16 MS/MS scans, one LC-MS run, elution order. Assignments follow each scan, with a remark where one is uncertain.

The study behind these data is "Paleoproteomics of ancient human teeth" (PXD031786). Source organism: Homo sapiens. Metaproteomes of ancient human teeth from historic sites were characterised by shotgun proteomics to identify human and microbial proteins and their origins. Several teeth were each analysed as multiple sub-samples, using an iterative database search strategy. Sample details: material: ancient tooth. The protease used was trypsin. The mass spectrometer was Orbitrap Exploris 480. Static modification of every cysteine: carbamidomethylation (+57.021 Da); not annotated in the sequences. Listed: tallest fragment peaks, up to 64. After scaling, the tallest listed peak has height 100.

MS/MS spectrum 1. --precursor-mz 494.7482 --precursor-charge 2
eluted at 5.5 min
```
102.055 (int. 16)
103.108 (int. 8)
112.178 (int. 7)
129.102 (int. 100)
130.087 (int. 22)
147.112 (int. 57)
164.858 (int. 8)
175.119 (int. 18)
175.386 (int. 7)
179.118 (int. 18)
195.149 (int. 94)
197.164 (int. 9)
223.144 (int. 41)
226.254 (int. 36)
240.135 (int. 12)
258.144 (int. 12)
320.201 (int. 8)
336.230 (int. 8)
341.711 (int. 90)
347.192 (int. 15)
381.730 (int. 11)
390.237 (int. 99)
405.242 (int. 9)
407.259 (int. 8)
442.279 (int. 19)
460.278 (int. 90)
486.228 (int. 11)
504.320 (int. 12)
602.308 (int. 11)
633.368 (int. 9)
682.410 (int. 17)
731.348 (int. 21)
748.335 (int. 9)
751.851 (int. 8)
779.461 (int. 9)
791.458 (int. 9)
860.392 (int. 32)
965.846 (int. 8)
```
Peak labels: y1 +R 175.119; y4 +PAV 442.279; y5 +C 602.308; y6 +E 731.348; y7 +E 860.392; b2 +KE 258.144; b2-H2O 240.135; parent-NH3++ 486.228; imm E 102.055
Proposed sequence: KEECPAVR
Est. probability: 0.90
Bonds covered: 5 of 7
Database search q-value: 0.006

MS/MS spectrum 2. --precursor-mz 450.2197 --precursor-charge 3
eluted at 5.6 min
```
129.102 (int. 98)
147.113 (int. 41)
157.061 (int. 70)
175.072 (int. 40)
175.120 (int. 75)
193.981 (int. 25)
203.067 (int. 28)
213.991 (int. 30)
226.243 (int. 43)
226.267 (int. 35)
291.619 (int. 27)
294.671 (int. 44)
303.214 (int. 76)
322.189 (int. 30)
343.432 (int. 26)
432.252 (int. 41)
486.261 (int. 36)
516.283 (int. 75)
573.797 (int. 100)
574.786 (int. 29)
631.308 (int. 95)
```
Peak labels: y1 +R 175.120; y2 +K 303.214; y3 +E 432.252; y8++ 516.283; y9++ +D 573.797; y10++ +D 631.308; b2 +SD 203.067; a2 175.072
Proposed sequence: SDDNRESLEKR
Est. probability: 0.95
Bonds covered: 6 of 10
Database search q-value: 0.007

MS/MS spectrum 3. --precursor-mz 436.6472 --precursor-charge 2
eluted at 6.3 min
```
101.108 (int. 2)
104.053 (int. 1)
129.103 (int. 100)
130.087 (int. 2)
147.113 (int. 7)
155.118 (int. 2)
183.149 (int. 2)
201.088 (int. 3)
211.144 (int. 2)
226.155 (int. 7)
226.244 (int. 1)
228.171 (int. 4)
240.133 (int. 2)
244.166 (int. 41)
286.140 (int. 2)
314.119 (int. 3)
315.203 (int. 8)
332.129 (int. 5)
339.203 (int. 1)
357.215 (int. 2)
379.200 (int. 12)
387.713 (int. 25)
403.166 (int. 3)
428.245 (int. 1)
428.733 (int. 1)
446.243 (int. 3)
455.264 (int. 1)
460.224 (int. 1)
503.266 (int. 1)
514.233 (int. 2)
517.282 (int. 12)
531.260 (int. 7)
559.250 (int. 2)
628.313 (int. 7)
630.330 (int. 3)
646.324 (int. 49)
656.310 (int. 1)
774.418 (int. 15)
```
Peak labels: nothing assigned
Proposed sequence: no peptide assigned
Part of the spectrum fits: VKEAMAPK [z=2] - y1 147.113; b2 228.171; y2 244.166; y3 315.203; b3 357.215; y4 446.243; y5 517.282; b6 630.330; y6 646.324; y7 774.418

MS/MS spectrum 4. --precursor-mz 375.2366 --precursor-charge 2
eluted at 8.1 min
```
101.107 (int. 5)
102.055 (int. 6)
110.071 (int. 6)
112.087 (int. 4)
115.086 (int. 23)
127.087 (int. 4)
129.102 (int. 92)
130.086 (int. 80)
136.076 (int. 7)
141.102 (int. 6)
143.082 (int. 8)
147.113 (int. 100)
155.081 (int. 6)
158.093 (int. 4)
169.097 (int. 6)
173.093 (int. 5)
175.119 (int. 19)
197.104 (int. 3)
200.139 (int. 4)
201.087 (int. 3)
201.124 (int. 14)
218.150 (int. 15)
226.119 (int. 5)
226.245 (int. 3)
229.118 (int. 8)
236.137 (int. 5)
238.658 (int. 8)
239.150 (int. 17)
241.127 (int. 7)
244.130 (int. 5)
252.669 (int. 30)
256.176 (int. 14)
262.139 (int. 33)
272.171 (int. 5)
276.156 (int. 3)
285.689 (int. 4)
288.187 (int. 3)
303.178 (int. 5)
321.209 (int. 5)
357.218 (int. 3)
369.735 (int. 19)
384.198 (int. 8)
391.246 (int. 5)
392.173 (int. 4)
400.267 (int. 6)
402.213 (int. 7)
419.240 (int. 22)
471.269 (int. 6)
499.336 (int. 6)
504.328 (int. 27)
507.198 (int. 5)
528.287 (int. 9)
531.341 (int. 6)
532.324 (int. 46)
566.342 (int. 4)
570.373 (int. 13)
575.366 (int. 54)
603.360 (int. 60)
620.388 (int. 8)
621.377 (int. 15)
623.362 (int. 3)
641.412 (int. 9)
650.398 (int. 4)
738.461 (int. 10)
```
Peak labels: nothing assigned
Proposed sequence: no confident match

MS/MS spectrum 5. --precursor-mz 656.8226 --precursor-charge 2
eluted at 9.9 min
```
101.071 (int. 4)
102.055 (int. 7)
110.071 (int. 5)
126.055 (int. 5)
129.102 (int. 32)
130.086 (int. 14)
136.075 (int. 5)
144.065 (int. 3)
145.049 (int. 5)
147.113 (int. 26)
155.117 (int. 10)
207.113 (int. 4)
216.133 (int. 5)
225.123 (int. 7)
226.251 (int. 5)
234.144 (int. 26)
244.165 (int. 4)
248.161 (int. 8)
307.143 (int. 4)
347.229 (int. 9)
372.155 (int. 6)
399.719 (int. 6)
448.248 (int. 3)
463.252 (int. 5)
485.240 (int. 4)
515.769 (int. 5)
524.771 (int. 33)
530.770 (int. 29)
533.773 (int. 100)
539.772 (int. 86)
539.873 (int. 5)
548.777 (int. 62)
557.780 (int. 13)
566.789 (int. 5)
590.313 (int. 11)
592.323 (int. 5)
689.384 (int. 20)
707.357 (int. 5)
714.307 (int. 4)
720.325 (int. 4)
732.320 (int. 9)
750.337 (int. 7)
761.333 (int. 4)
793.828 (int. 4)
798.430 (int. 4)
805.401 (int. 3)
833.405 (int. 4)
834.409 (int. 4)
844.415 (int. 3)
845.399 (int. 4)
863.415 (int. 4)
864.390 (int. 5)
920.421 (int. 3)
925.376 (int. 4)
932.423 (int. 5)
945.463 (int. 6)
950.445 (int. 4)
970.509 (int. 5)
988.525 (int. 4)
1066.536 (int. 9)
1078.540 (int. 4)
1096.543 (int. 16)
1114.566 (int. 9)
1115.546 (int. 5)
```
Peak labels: nothing assigned
Proposed sequence: not identified

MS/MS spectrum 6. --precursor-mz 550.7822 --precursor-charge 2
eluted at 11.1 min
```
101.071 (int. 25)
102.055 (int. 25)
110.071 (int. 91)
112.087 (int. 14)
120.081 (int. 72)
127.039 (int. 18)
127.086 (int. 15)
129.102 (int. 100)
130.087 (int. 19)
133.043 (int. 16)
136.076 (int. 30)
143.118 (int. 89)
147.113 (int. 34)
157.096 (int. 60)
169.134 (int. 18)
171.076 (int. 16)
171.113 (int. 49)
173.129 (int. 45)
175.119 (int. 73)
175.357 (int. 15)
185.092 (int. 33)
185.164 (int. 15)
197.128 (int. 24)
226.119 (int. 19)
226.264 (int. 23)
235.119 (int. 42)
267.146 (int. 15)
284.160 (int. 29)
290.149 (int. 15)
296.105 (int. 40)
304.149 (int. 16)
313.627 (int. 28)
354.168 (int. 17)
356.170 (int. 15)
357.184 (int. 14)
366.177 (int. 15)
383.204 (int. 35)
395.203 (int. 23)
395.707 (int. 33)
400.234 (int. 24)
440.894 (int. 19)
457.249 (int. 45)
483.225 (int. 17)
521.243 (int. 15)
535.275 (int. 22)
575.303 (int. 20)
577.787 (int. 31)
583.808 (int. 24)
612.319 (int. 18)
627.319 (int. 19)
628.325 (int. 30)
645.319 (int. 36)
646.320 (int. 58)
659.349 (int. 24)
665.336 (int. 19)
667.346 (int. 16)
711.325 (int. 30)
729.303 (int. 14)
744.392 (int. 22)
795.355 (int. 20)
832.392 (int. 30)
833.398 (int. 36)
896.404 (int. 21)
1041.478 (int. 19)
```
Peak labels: nothing assigned
Proposed sequence: unidentified

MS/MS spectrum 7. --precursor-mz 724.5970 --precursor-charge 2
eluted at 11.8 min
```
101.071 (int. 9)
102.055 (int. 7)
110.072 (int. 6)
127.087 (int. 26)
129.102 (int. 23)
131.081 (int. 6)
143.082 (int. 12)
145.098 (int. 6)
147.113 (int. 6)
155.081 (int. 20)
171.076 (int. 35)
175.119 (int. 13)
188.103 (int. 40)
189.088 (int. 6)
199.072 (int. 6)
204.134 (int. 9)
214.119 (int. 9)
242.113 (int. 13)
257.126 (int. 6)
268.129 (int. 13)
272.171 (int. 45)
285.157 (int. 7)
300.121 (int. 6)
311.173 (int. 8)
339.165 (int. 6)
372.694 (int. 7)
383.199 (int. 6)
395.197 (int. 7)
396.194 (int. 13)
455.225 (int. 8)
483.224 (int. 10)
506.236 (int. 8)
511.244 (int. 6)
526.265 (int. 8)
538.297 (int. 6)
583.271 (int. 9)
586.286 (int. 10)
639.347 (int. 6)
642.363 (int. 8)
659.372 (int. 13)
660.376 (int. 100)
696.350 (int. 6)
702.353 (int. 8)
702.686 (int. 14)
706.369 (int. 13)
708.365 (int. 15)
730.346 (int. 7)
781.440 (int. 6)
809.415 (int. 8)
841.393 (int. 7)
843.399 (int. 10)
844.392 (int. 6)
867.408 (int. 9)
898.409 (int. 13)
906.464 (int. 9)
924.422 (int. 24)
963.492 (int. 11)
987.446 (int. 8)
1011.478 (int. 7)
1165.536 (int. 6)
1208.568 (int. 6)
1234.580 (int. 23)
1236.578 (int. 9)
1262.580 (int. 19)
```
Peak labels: nothing assigned
Proposed sequence: unidentified

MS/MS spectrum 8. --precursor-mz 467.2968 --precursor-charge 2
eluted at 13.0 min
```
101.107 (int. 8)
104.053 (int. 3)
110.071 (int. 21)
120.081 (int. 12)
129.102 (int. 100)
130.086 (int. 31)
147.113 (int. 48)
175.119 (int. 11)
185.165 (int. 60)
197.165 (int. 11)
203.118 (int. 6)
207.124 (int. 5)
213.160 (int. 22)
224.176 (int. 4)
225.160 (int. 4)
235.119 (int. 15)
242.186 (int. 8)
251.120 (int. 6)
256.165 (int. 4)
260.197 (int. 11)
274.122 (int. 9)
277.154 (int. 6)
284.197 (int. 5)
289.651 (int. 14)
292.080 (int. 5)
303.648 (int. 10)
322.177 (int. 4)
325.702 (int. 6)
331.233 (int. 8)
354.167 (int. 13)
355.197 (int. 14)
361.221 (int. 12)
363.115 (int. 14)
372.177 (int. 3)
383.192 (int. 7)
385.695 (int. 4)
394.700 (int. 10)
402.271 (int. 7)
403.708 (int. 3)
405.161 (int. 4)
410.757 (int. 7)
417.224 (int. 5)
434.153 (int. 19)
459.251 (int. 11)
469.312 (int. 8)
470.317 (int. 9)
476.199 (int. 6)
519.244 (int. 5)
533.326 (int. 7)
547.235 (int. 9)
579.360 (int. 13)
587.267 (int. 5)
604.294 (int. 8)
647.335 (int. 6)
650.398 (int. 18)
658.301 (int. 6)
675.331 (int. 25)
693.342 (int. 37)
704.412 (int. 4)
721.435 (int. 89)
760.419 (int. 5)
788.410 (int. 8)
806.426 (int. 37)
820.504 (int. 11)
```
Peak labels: y1 +R 175.119; y4 +LYK 579.360; y5 +A 650.398; y5++ 325.702; y6 +A 721.435; y6++ 361.221; y7 +V 820.504; y7++ 410.757; b2 +LV 213.160; b3 +A 284.197; y6-NH3 704.412; a2 185.165; int AAL 256.165; imm K 101.107
Proposed sequence: LVAALYKR
Est. probability: 0.75
Not ruled out: something unlisted, probability 0.25
Probable second peptide in the scan: KLCMAALK [z=2] - y1 147.113; b2 242.186; y2 260.197; y3 331.233; y4 402.271; b5 604.294; b6 675.331; y6 693.342; b7 788.410; y7 806.426

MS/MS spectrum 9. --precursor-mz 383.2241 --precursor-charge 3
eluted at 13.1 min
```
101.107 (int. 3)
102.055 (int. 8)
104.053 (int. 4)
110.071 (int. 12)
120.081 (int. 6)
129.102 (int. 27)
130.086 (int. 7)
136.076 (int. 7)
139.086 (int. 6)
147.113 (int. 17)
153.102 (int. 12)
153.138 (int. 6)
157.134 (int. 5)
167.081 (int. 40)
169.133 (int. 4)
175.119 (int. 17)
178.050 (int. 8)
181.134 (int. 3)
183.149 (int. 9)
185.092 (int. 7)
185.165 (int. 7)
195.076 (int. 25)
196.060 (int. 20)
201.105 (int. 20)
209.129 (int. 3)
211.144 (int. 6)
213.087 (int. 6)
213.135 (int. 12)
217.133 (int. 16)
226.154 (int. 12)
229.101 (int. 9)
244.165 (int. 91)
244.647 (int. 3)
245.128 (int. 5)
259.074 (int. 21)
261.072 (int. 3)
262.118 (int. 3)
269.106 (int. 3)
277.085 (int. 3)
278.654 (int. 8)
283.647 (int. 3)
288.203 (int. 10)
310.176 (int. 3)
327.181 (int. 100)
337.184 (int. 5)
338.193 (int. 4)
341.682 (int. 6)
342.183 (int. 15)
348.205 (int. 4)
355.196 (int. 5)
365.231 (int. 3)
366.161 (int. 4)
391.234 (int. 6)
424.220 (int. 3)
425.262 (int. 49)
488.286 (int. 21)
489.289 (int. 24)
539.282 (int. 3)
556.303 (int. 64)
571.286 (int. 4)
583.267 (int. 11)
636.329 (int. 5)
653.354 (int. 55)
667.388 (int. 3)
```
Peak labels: y1 +K 147.113; y2 +Y 310.176; y3 +N 424.220; y4 +F 571.286; b3 +KVH 365.231; y1-H2O 129.102; y1-NH3 130.086; b2-NH3 211.144; b3-NH3 348.205; a1 101.107; imm H 110.071; imm F 120.081; imm Y 136.076
Proposed sequence: KVHVIFNYK
Est. probability: 0.70
Not ruled out: something unlisted, probability 0.30

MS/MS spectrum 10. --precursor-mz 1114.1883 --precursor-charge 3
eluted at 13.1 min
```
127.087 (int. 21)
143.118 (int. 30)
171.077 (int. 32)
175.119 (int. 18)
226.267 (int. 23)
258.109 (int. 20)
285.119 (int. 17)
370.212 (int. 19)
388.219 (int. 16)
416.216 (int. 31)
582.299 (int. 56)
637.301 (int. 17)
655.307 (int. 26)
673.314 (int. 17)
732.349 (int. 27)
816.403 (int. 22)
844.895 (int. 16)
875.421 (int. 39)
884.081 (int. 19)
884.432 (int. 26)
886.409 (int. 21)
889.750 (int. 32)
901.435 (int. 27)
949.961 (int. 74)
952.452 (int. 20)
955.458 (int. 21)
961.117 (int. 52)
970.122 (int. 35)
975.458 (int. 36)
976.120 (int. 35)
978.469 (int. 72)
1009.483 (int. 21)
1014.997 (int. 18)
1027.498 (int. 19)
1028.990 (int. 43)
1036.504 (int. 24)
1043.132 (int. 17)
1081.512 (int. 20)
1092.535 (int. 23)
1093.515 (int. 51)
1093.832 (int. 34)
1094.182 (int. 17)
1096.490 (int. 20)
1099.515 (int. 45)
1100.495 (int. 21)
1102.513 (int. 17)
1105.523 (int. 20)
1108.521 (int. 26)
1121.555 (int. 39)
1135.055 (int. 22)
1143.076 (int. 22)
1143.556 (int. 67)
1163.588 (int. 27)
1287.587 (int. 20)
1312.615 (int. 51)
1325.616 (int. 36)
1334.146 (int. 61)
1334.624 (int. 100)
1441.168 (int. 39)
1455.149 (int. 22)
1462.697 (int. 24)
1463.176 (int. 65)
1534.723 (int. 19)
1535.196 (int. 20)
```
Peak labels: nothing assigned
Proposed sequence: not identified

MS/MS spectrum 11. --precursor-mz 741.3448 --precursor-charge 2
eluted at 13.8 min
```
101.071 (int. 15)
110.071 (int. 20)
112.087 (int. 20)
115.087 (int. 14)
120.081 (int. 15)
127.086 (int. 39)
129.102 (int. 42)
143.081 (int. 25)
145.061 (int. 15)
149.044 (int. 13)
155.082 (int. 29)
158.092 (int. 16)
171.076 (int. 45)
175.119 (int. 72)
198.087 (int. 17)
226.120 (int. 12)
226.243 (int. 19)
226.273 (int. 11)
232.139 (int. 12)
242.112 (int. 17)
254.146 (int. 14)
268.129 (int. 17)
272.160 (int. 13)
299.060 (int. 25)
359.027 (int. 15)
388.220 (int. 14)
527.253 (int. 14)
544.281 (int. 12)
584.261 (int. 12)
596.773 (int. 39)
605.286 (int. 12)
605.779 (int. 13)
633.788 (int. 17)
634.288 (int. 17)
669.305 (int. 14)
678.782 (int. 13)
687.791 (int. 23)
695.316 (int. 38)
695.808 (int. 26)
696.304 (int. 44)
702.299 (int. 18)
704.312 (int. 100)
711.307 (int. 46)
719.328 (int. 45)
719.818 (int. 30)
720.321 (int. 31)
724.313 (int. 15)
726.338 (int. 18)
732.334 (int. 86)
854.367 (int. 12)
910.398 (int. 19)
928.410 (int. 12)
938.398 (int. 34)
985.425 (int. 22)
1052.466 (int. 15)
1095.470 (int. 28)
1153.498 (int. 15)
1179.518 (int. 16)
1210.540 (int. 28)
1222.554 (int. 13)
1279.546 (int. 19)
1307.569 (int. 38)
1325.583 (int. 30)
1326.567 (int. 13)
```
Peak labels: nothing assigned
Proposed sequence: no peptide assigned

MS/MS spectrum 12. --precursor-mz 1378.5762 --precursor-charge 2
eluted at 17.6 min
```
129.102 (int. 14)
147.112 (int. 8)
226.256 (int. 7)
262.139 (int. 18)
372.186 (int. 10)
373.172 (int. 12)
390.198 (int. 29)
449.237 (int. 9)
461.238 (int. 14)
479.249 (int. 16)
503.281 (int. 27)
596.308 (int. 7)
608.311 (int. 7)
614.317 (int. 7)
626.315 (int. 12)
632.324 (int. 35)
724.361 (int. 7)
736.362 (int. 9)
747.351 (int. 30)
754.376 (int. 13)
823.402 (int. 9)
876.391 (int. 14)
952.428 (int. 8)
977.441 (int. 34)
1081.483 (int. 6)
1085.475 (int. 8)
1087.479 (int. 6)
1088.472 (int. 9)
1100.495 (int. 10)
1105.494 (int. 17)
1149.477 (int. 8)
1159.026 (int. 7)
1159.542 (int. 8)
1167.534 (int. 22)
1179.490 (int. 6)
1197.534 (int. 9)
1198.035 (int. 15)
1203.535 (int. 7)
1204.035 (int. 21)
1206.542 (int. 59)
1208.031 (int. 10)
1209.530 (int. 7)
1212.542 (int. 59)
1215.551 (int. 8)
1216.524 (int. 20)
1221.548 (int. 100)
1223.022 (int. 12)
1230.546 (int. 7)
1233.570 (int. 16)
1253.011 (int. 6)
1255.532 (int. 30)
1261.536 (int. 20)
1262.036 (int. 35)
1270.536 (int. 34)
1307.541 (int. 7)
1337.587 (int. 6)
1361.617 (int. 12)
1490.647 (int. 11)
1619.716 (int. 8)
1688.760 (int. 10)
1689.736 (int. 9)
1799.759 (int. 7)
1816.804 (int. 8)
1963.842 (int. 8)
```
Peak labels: nothing assigned
Proposed sequence: no reliable match

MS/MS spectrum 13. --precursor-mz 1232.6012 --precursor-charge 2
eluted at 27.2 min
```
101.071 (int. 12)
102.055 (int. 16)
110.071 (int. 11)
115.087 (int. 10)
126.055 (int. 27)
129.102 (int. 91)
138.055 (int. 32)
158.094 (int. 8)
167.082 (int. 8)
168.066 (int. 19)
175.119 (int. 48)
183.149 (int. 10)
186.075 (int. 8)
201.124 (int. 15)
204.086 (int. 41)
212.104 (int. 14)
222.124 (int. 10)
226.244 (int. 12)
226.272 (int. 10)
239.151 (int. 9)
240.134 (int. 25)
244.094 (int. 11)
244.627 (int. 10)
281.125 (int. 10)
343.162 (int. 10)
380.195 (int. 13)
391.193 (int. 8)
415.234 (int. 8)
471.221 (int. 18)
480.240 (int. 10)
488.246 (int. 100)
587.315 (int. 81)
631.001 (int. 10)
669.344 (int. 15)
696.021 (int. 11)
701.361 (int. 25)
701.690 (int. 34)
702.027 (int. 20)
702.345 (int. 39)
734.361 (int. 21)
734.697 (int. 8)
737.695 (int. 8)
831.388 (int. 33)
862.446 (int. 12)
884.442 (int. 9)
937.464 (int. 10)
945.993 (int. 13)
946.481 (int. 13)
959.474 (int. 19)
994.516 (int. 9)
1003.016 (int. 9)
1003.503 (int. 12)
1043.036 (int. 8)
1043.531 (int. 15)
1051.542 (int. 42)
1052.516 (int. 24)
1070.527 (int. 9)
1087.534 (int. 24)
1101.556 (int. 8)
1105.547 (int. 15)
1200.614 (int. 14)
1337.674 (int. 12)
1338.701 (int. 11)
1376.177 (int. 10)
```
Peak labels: nothing assigned
Proposed sequence: no peptide assigned

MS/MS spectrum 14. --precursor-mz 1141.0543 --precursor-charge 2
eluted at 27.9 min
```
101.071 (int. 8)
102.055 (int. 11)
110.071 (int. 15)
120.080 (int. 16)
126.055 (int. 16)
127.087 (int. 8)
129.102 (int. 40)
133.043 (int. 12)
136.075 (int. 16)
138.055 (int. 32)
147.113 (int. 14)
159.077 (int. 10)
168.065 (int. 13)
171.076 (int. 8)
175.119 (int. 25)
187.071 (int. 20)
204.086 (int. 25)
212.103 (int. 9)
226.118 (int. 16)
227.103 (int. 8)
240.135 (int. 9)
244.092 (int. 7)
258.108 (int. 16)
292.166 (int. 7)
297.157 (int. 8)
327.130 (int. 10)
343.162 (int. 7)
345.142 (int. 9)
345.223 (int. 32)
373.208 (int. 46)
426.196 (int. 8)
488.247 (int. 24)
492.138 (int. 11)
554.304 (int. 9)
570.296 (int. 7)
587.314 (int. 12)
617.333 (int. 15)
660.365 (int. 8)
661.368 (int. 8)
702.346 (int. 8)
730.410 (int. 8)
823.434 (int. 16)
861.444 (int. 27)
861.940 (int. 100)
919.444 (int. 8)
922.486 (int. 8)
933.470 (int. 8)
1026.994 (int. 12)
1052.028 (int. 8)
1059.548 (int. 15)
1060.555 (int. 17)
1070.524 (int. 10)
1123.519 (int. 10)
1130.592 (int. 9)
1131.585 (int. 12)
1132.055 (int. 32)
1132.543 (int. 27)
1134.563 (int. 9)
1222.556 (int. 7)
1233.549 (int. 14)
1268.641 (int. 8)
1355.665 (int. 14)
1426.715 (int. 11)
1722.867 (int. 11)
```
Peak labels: nothing assigned
Proposed sequence: none found

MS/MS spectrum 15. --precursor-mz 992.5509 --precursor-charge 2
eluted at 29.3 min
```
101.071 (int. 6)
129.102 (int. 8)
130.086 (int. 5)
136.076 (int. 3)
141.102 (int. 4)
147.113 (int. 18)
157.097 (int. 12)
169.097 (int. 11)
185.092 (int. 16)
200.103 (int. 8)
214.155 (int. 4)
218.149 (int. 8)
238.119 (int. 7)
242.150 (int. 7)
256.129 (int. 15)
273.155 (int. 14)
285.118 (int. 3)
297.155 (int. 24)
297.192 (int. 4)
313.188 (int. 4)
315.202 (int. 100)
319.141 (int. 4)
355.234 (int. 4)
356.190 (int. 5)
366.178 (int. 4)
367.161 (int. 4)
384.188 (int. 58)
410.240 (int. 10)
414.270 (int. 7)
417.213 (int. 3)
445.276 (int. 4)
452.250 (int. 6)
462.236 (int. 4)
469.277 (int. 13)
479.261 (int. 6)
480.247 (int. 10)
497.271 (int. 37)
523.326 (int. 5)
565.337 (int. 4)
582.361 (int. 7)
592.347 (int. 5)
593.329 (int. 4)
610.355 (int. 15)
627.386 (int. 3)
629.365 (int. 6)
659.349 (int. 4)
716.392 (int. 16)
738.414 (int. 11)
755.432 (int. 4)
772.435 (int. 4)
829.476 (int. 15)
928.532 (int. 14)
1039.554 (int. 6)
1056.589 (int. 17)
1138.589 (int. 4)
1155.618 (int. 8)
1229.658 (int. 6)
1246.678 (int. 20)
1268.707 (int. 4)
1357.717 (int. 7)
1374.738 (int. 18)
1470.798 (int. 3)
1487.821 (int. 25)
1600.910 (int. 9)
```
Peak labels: nothing assigned
Proposed sequence: unassigned

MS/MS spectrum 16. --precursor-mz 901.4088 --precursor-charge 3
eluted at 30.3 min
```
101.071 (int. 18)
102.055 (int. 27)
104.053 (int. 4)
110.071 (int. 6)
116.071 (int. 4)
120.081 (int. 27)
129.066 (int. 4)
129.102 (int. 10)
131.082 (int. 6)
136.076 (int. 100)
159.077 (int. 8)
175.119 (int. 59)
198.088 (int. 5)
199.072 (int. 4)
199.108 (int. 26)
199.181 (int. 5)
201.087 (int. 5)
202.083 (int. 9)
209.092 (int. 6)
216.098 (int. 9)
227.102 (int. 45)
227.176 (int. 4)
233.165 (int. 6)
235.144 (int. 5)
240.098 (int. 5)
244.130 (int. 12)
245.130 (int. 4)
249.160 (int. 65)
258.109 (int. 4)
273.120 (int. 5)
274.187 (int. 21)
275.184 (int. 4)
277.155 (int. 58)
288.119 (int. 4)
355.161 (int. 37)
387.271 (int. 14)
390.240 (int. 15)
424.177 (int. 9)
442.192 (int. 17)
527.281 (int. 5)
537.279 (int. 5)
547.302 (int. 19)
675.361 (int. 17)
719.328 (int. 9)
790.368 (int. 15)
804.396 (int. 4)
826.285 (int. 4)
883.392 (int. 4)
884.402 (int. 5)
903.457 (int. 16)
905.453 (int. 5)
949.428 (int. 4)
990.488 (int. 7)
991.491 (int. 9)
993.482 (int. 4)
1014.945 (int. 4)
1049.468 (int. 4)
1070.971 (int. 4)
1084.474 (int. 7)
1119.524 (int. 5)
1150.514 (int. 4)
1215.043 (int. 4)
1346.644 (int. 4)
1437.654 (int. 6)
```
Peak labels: nothing assigned
Proposed sequence: unassigned